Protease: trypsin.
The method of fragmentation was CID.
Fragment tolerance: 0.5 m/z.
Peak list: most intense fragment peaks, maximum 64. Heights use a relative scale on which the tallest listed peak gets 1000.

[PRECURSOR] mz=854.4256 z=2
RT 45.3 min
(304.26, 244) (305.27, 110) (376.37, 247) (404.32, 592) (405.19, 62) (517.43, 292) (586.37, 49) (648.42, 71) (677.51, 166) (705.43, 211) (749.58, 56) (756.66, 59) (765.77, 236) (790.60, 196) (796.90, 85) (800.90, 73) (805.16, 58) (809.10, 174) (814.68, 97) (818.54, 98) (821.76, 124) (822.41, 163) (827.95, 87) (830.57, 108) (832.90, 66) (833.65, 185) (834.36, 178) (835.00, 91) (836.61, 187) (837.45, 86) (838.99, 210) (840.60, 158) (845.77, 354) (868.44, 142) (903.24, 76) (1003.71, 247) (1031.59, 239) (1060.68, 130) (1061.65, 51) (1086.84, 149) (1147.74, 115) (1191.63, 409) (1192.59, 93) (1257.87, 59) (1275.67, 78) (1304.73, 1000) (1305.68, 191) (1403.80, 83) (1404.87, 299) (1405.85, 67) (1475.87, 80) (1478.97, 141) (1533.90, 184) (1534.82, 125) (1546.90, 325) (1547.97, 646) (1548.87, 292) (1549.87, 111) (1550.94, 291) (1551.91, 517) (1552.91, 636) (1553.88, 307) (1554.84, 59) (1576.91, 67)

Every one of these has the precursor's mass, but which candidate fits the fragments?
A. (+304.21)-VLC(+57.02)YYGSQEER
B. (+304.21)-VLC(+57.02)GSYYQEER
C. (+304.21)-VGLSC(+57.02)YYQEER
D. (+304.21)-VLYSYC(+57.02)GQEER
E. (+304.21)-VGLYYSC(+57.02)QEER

(+304.21)-VLC(+57.02)YYGSQEER, listed as A.

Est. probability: 99%
Fragment matches:
1304.73,y(10)
404.32,b(1)
1191.63,y(9)
845.77,precursor-18^2
1404.87,b(9)
517.43,b(2)
376.37,a(1)
1003.71,b(5)
304.26,y(2)
1031.59,y(8)
705.43,y(6)
1305.68,y(10)+i
1533.90,b(10)
677.51,b(3)
840.60,b(4)
868.44,y(7)
1060.68,b(6)
1534.82,b(10)+i
1147.74,b(7)
1192.59,y(9)+i
1275.67,b(8)
648.42,y(5)
1405.85,b(9)+i
405.19,b(1)+i
1257.87,b(8)-18
1061.65,b(6)+i